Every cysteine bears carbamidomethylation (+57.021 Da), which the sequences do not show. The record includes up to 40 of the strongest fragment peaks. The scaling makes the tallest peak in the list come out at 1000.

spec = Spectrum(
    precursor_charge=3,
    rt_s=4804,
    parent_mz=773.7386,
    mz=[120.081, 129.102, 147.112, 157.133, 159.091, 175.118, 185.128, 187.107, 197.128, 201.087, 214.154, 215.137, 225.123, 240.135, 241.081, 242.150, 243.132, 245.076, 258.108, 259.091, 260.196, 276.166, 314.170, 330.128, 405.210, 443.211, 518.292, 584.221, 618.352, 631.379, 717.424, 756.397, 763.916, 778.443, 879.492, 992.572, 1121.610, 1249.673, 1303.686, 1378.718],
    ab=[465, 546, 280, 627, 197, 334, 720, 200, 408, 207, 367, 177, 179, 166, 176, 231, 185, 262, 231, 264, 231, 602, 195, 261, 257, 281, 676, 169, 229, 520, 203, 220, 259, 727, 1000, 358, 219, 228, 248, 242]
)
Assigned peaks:
120.081,immonium F
157.133,a2+
175.118,y1+
185.128,b2+
197.128,LT-H2O internal
201.087,AE internal
214.154,LQ-CO internal
215.137,LT internal
225.123,EL-H2O internal
241.081,EE-H2O internal
242.150,LQ internal
243.132,EL internal
258.108,QE internal
259.091,EE internal
276.166,y2+
314.170,b3+
330.128,AEE internal
405.210,y3+
443.211,b4+
518.292,y4+
631.379,y5+
778.443,y6+
879.492,y7+
992.572,y8+
1121.610,y9+
1249.673,y10+
1378.718,y11+
Proposed peptide: LAEELQEKEQELTFLLETR - 99%
Elemental formula: C102H167N25O36
Monoisotopic mass: 2318.2006 Da
Explained intensity: 76%
Bond coverage: 14 of 18
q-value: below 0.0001
From protein: Synaptonemal complex protein 1 (Sycp1, Q62209)
Protein positions: 453-471
Taxon: Mus musculus

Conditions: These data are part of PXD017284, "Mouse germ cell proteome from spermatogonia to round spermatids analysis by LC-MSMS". In terms of species, the sample is from Mus musculus. Sample details: material: male germ cells; time: round spermatids; fraction: fraction 1. The peptides result from digestion with trypsin. Spectra from Q Exactive HF, fragmentation method HCD.